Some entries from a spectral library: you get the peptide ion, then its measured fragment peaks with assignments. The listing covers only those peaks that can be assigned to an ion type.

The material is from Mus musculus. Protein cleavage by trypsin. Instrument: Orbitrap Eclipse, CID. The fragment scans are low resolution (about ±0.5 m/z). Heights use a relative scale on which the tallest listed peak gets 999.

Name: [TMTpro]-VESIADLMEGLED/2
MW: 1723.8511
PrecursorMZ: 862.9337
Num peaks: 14
562.43 560 y5
693.33 565 y6
733.36 472 b4
806.37 172 y7
853.97 213 precursor-H2O(2+)
919.67 205 b6
921.53 148 y8
992.45 395 y9
1032.63 936 b7
1163.67 999 b8
1164.79 121 b8+i
1292.80 426 b9
1349.67 360 b10
1462.81 238 b11
Assignment confidence: secure, 99%

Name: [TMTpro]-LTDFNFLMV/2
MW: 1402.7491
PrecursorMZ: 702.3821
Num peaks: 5
249.13 222 y2
362.19 76 y3
895.51 141 b5
1042.66 338 b6
1155.74 999 b7
Assignment confidence: secure, 99%

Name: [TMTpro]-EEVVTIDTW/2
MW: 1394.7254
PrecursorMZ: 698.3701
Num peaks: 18
205.03 46 y1
306.21 113 y2
403.25 215 y3-H2O
421.26 226 y3
534.31 48 y4
617.40 58 y5-H2O
635.45 248 y5
662.49 122 b3
689.37 999 precursor-H2O(2+)
734.42 30 y6
761.50 459 b4
844.53 47 b5-H2O
862.57 182 b5
975.56 838 b6
1090.64 282 b7
1091.45 34 b7+i
1173.68 52 b8-H2O
1191.68 131 b8
Assignment confidence: secure, 99%